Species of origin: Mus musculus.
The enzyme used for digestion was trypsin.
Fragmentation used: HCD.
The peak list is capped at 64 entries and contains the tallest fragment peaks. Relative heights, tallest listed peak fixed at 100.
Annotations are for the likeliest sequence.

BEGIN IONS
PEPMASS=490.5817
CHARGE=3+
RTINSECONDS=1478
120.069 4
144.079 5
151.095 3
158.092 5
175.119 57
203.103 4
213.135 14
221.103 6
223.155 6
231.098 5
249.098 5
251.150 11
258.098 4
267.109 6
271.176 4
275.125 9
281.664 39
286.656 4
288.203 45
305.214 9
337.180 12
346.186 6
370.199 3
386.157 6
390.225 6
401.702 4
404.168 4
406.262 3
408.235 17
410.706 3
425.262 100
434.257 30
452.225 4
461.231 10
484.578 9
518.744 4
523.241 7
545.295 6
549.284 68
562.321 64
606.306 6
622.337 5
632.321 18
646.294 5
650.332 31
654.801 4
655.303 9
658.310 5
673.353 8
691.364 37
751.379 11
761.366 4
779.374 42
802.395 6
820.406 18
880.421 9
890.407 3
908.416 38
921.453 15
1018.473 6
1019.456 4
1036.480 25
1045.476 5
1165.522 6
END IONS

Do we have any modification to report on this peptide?
Yes, this peptide carries a TMTpro tag on the N-terminus.

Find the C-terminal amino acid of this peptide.
R = arginine.

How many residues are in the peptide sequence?
Its length is 9 residues.

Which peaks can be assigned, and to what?
y1 = 175.119, y2 = 288.203, y3 = 425.262, y3^2 = 213.135, y4 = 562.321, y4^2 = 281.664, y5 = 691.364, y5^2 = 346.186, y6 = 820.406, y6^2 = 410.706, y7 = 921.453, y7^2 = 461.231, y8 = 1036.480, y8^2 = 518.744, b1 = 434.257, b2 = 549.284, b3 = 650.332, b4 = 779.374, b5 = 908.416, b6 = 1045.476, b6^2 = 523.241, y1-NH3 = 158.092, y2-NH3 = 271.176, y3-NH3 = 408.235, y4-NH3 = 545.295, y5-H2O = 673.353, y5-H2O^2 = 337.180, y6-H2O = 802.395, y6-H2O^2 = 401.702, y7-H2O^2 = 452.225, y8-H2O = 1018.473, y8-NH3 = 1019.456, b3-H2O = 632.321, b4-H2O = 761.366, b5-H2O = 890.407, a1 = 406.262, a3 = 622.337, a4 = 751.379, a5 = 880.421, prec-H2O^3 = 484.578, int. TE-CO = 203.103, int. HL-CO = 223.155, int. TE = 231.098, int. EH-H2O = 249.098, int. HL = 251.150, int. EH = 267.109, int. HH = 275.125, int. EHH-H2O = 386.157, int. EHH = 404.168, cleaved tag = 305.214

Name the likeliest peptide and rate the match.
#1 [TMTpro]-EDTEEHHLR, probability 99%

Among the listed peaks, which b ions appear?
b1, b2, b3, b4, b5 and b6.

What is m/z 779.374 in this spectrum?
The peak at m/z 779.374 comes from b4, that is, the first 4 residues (EDTE), charge 1+.

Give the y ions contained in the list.
y1, y2, y3, y4, y5, y6, y7 and y8.

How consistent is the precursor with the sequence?
We calculate m/z 490.5816, so the error is +0.1 ppm.